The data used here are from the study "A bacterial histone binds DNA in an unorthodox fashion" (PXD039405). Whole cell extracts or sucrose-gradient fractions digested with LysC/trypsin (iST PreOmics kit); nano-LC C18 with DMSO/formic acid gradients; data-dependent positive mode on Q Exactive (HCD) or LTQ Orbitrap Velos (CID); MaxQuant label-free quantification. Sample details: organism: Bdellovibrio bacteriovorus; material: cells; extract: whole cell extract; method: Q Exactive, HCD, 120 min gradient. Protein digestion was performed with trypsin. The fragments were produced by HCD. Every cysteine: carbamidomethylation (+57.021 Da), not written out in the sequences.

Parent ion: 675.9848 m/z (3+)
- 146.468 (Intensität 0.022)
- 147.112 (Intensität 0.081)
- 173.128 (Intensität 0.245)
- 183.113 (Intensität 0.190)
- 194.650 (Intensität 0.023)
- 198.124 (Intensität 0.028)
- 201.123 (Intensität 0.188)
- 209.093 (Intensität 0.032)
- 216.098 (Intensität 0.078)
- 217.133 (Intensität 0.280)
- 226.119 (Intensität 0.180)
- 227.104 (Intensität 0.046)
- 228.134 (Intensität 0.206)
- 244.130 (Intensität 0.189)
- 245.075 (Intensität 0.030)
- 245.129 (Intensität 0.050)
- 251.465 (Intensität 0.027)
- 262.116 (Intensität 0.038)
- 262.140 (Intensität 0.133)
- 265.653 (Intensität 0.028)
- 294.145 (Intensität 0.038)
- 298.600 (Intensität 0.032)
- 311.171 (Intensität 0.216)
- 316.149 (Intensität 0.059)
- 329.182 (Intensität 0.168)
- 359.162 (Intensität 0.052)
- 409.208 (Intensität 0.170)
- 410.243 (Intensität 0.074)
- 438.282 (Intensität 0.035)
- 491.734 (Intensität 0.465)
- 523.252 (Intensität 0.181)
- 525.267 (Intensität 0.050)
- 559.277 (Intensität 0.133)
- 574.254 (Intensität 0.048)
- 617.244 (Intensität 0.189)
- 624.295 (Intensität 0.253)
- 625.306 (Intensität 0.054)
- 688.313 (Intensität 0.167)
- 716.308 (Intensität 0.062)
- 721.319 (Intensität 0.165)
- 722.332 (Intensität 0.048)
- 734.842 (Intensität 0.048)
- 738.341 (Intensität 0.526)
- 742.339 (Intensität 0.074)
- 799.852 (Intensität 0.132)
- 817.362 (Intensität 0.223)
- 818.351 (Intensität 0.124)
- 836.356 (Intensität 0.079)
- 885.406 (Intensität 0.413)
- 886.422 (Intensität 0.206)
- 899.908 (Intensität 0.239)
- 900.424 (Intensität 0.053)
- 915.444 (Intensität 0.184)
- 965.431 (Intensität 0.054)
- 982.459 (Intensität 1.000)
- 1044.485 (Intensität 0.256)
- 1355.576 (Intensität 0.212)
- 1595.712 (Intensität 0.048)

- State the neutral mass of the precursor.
  Mass (neutral) 2024.933 Da, computed as (m/z − 1.00728) × 3.

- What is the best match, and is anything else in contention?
  1. GAVTVDKDEEPFNTNFDK (99%)

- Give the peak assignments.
  982.459 y8 | 738.341 y6 | 491.734 y8^2 | 885.406 y7 | 217.133 int PF-CO | 1044.485 b10 | 624.295 y5 | 173.128 int VT-CO | 899.908 y15^2 | 311.171 b4-H2O | 1355.576 y11 | 228.134 b3 | 183.113 int VT-H2O | 244.130 y2-H2O | 201.123 int VT | 915.444 b9 | 523.252 y4 | 409.208 y3 | 329.182 b4 | 721.319 y6-NH3 | 262.140 y2 | 799.852 y13^2 | 147.112 y1 | 216.098 int NT | 742.339 y12^2 | 410.243 b5-H2O | 316.149 int TVD | 965.431 y8-NH3 | 245.129 int PF | 525.267 b6-H2O | 227.104 int EP | 262.116 int FN | 209.093 int EP-H2O | 245.075 int DE

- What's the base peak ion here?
  m/z 982.459 is labelled y8, which refers to the last 8 residues (PFNTNFDK), charge 1+.